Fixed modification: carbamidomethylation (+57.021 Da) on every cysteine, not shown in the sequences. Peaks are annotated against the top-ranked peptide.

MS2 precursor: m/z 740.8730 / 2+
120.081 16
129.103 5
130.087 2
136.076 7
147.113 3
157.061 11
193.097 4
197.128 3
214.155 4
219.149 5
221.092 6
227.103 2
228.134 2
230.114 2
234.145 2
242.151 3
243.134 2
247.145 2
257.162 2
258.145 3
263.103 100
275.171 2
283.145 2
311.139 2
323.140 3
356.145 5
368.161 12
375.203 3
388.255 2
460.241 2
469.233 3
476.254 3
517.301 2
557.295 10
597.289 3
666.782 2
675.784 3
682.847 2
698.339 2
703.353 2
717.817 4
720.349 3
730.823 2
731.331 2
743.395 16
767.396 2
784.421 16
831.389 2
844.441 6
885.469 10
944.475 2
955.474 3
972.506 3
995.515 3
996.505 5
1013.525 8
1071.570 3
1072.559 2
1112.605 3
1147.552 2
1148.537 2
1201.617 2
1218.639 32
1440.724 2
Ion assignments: 147.113: y1 +K, 275.171: y2 +Q, 388.255: y3 +L, 517.301: y4 +E, 743.395: y6 +PE, 844.441: y7 +T, 972.506: y8 +Q, 1071.570: y9 +V, 1218.639: y10 +F, 263.103: b2 +[Acetyl]-GY, 129.103: y1-H2O, 130.087: y1-NH3, 257.162: y2-H2O, 258.145: y2-NH3, 955.474: y8-NH3, 1201.617: y10-NH3, 682.847: y11-NH3^2, 214.155: internal LQ-CO, 219.149: internal FV-CO, 227.103: internal PE, 228.134: internal VQ, 230.114: internal QT, 242.151: internal LQ, 243.134: internal EL, 247.145: internal FV, 283.145: internal YF-CO, 311.139: internal YF, 356.145: internal PEE, 375.203: internal FVQ, 469.233: internal PEEL, 476.254: internal FVQT, 597.289: internal PEELQ, 120.081: imm F, 136.076: imm Y
Proposed sequence: [Acetyl]-GYFVQTPEELQK, 99%
Formula: C68H101N15O22
Calculated monoisotopic mass: 1479.7246 Da
Precursor mass error: +4.6 ppm
From protein: 2-hydroxyacyl-CoA lyase 1 (HACL1, Q9UJ83)
Location: 529-540
Precursor neutral mass: 1479.731 Da

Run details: Taxonomy: Homo sapiens. Protein cleavage by trypsin. Fragmentation was carried out by HCD.